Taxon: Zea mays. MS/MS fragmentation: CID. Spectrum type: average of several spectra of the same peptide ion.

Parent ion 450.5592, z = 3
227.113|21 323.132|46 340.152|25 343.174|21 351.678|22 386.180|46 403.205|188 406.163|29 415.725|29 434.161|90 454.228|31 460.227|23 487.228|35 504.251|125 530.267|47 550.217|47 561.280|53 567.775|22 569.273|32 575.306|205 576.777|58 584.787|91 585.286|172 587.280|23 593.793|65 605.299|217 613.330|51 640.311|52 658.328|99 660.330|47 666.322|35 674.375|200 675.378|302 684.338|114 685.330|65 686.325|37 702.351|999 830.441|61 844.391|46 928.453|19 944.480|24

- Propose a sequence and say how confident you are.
  YQNNKPTTPMR
How sure: near certain
Runners-up: none

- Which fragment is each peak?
  403.205 is y3 | 504.251 is y4 | 605.299 is y5 | 702.351 is y6 | 351.678 is y6^2+ | 830.441 is y7 | 415.725 is y7^2+ | 944.480 is y8 | 593.793 is y10^2+ | 406.163 is b3 | 386.180 is y3-17 | 487.228 is y4-17 | 587.280 is y5-18 | 684.338 is y6-18 | 685.330 is y6-17 | 584.787 is y10-18^2+ | 585.286 is y10-17^2+ | 454.228 is NNKP internal | 686.325 is y6-17 13C

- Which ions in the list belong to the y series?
  y3, y4, y5, y6, y7, y8 and y10.

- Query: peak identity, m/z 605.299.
  You are looking at y5 at m/z 605.299, which corresponds to the last 5 residues (TTPMR), charge 1+.